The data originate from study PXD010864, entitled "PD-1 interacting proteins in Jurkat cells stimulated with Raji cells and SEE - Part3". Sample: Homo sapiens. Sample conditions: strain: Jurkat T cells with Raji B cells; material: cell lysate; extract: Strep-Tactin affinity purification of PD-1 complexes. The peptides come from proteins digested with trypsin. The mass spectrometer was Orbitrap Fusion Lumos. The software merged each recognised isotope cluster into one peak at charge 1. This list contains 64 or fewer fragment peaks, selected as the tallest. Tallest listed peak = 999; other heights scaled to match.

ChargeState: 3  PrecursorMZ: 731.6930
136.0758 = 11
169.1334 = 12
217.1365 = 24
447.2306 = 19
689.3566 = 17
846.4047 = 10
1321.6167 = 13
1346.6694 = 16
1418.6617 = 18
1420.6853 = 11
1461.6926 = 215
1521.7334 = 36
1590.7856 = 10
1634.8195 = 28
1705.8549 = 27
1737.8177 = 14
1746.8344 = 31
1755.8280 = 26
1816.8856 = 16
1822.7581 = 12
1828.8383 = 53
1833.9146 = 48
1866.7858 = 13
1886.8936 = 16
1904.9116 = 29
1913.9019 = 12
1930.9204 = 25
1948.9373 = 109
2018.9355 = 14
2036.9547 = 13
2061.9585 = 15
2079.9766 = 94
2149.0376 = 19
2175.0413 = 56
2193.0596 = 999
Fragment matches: none
Leading candidate: not identified
Neutral mass: 2192.057 Da